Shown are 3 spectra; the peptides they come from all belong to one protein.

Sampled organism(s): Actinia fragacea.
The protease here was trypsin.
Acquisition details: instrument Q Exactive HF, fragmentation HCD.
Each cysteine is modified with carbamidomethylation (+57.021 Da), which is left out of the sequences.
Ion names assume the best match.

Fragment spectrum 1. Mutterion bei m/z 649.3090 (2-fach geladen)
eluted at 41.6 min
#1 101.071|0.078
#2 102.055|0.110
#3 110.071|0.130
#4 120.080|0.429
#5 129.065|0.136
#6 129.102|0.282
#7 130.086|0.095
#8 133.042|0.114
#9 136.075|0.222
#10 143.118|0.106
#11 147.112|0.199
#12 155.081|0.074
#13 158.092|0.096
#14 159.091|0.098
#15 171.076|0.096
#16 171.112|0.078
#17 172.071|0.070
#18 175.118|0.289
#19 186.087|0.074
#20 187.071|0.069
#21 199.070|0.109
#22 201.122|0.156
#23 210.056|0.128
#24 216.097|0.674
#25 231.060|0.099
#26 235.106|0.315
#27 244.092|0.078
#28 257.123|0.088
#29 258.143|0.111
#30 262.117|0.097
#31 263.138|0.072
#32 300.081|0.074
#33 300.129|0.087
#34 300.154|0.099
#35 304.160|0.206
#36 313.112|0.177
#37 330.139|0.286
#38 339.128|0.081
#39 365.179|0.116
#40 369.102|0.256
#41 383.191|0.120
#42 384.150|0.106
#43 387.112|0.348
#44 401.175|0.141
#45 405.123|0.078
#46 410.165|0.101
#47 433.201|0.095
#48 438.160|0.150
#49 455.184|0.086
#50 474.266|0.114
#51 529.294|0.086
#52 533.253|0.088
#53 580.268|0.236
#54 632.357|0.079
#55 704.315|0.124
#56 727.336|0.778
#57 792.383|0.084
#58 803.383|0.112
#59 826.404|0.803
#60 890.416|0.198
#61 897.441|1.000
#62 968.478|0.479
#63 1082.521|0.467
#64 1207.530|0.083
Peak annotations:
175.118 y1 +R
304.160 y2 +E
433.201 y3 +E
580.268 y4 +F
727.336 y5 +F
826.404 y6 +V
897.441 y7 +A
968.478 y8 +A
1082.521 y9 +N
216.097 b2 +TN
330.139 b3 +N
401.175 b4 +A
158.092 y1-NH3
533.253 y9-NH3^2
199.070 b2-NH3
313.112 b3-NH3
384.150 b4-NH3
455.184 b5-NH3
143.118 int. AV-CO
171.112 int. AV
186.087 int. NA
257.123 int. NAA
300.129 int. NNA
102.055 E immonium
120.080 F immonium
Top candidate: TNNAAVFFEER (0.99)

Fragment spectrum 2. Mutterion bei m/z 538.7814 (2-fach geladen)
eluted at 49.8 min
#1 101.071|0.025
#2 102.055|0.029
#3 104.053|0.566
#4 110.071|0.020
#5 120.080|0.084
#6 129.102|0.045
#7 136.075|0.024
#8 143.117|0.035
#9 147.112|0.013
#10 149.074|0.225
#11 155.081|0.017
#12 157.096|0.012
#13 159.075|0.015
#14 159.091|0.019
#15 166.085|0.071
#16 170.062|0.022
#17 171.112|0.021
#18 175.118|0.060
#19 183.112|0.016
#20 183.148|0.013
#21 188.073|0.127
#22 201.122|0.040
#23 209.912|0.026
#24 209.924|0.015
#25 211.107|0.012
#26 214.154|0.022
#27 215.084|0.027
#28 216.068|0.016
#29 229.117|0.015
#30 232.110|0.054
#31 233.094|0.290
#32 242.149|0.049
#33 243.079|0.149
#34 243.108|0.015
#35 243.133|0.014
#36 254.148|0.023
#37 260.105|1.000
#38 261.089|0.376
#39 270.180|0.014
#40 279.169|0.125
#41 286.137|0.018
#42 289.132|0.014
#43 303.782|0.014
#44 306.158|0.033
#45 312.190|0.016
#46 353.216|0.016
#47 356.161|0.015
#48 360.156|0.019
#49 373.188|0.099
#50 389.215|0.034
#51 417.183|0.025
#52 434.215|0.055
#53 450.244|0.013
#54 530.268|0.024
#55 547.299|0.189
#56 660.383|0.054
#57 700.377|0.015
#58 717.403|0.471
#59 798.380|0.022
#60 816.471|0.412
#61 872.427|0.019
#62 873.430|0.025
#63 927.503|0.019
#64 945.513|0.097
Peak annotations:
175.118 y1 +R
306.158 y2 +M
434.215 y3 +Q
547.299 y4 +L
660.383 y5 +I
717.403 y6 +G
816.471 y7 +V
945.513 y8 +E
261.089 b2 +ME
360.156 b3 +V
289.132 y2-NH3
700.377 y6-NH3
927.503 y8-H2O
243.079 b2-H2O
233.094 a2
129.102 int. VG-CO
143.117 int. GI-CO
157.096 int. VG
171.112 int. GI
201.122 int. EV-CO
211.107 int. EV-H2O
214.154 int. LQ-CO
229.117 int. EV
232.110 int. QM-CO
242.149 int. LQ
260.105 int. QM
270.180 int. VGI
286.137 int. EVG
373.188 int. LQM
101.071 Q immonium
102.055 E immonium
104.053 M immonium
Top candidate: MEVGILQMR (0.99)

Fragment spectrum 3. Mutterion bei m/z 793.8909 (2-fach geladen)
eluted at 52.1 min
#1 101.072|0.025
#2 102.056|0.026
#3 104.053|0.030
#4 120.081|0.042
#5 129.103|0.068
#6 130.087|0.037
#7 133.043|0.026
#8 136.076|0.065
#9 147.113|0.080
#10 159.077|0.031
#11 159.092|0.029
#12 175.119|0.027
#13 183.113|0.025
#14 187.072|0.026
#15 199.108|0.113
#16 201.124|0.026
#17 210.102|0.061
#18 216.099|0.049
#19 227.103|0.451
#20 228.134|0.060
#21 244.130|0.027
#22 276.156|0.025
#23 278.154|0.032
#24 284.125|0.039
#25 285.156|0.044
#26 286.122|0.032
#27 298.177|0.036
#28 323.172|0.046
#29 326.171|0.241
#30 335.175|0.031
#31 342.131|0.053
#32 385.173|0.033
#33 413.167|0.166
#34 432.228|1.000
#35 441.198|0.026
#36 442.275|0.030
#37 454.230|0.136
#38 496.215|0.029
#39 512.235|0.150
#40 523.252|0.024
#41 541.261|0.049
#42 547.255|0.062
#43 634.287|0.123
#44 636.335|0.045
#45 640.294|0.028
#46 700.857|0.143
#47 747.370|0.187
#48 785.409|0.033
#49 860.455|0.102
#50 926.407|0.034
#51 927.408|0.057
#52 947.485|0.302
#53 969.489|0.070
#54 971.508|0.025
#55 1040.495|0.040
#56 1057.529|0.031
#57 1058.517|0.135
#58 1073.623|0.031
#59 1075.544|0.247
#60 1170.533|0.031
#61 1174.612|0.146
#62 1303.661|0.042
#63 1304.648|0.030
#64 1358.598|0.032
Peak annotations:
147.113 y1 +K
278.154 y2 +M
335.175 y3 +G
432.228 y4 +P
547.255 y5 +D
634.287 y6 +S
747.370 y7 +L
860.455 y8 +I
947.485 y9 +S
1075.544 y10 +Q
1174.612 y11 +V
1303.661 y12 +E
700.857 y13^2 +P
187.072 b2 +AD
284.125 b3 +P
413.167 b4 +E
512.235 b5 +V
640.294 b6 +Q
129.103 y1-H2O
130.087 y1-NH3
1057.529 y10-H2O
1058.517 y10-NH3
159.077 a2
385.173 a4
183.113 int. SI-H2O
199.108 int. PE-CO
201.124 int. SI
216.099 int. QS
227.103 int. PE
228.134 int. VQ
286.122 int. PGM
326.171 int. PEV
342.131 int. DPE
441.198 int. DPEV
454.230 int. PEVQ
541.261 int. PEVQS
101.072 Q immonium
102.056 E immonium
104.053 M immonium
Top candidate: ADPEVQSILSDPGMK (0.99)

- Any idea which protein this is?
  Stress-induced-phosphoprotein 1 (LOC116296946, A0A6P8I070, Actinia tenebrosa).

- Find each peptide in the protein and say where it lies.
  TNNAAVFFEER (273-283), ADPEVQSILSDPGMK (500-514), MEVGILQMR (544-552).

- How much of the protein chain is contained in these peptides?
  35 of 552 residues covered (6%).